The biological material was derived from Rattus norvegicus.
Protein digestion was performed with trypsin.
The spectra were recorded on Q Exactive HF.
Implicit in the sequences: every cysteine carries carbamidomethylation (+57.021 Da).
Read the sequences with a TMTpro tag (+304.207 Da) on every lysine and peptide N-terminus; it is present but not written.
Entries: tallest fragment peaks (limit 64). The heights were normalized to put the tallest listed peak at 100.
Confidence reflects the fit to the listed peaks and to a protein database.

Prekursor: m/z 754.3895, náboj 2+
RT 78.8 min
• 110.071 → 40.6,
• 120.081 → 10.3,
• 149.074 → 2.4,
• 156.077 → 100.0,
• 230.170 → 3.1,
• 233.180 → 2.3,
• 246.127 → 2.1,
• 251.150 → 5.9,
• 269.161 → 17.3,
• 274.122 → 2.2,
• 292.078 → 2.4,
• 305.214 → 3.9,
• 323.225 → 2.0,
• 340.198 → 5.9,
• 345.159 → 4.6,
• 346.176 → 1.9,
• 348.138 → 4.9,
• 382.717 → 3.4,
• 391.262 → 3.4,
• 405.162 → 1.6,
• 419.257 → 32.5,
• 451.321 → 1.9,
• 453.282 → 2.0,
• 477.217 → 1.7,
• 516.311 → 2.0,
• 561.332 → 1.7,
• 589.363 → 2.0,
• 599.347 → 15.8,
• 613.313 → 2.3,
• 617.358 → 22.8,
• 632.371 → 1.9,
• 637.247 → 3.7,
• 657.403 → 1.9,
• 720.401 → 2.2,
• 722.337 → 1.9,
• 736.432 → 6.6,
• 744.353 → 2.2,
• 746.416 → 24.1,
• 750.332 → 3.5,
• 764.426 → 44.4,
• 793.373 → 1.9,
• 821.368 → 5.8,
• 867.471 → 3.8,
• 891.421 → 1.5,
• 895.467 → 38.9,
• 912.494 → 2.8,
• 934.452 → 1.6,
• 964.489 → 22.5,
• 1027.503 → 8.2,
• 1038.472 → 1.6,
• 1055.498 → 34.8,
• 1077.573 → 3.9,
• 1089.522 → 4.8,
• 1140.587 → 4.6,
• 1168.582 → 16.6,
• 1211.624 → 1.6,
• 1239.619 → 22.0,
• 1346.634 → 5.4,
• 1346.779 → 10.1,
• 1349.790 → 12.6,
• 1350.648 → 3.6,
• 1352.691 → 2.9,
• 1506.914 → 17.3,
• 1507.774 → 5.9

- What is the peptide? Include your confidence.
  NPTFMCLALH [0.99]

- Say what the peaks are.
  156.077  y1
269.161  y2
340.198  y3
453.282  y4
613.313  y5
744.353  y6
891.421  y7
1089.522  y9
419.257  b1
516.311  b2
617.358  b3
764.426  b4
895.467  b5
1055.498  b6
1168.582  b7
1239.619  b8
1352.691  b9
251.150  y2-H2O
599.347  b3-H2O
746.416  b4-H2O
1038.472  b6-NH3
391.262  a1
589.363  a3
736.432  a4
867.471  a5
1027.503  a6
1140.587  a7
1211.624  a8
1507.774  prec
246.127  internal-CL-CO
274.122  internal-CL
292.078  internal-MC
345.159  internal-CLA
346.176  internal-PTF
405.162  internal-MCL
477.217  internal-PTFM
637.247  internal-PTFMC
750.332  internal-PTFMCL
110.071  Imm-H
120.081  Imm-F
305.214  tag ion

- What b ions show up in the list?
  b1, b2, b3, b4, b5, b6, b7, b8 and b9.

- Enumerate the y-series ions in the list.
  y1, y2, y3, y4, y5, y6, y7 and y9.

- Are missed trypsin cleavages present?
  None were missed.

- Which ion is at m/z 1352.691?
  m/z 1352.691 corresponds to b9, i.e. the first 9 residues (NPTFMCLAL), charge 1+.